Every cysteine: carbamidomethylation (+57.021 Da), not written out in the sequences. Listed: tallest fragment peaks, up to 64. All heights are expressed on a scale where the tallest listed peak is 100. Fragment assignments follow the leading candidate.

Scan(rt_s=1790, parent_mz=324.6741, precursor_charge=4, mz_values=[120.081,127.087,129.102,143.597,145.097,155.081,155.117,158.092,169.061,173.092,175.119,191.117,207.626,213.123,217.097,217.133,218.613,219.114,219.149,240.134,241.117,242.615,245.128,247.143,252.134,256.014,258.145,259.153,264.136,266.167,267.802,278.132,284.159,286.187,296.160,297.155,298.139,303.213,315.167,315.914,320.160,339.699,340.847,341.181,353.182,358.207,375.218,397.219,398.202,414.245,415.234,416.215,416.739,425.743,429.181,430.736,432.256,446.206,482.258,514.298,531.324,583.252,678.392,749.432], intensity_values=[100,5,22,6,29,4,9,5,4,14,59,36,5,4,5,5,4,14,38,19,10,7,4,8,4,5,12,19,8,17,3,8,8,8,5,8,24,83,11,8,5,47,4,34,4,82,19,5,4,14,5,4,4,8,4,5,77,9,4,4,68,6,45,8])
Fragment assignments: 120.08 is Imm-F, 303.21 is y2, 432.26 is y3, 531.32 is y4, 175.12 is y1, 339.70 is y5^2, 678.39 is y5, 219.15 is internal-FV-28, 191.12 is internal-AF-28, 145.10 is internal-TA-28, 298.14 is b3-17, 375.22 is y6^2, 240.13 is b2-18, 266.17 is y4^2, 219.11 is internal-AF, 173.09 is internal-TA, 414.25 is y3-18, 258.15 is b2, 315.17 is b3, 241.12 is b2-17, 446.21 is b4, 247.14 is internal-FV, 297.16 is b3-18, 425.74 is y7^2, 749.43 is y6, 286.19 is y2-17, 143.60 is y2-17^2, 207.63 is y3-18^2, 320.16 is internal-TAF, 158.09 is y1-17, 482.26 is y8-18^2, 155.08 is internal-TA-18, 429.18 is b4-17, 514.30 is y4-17, 416.74 is y7-18^2
Peptide candidates:
- KEGMTAFVEKR, probability 99%
Chemical formula: C56H94N16O17S
Theoretical neutral mass: 1294.6704 Da
Share of listed intensity explained: 74%
Protein: Enoyl-CoA hydratase, mitochondrial (ECHS1, P30084)
Protein positions: 273-283
Taxon: Homo sapiens
Observed mass: 1294.667 Da
Residues the ladder does not order: K1-E2

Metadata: The sample was sourced from Homo sapiens. Digestion protease: trypsin. Acquired with HCD fragmentation.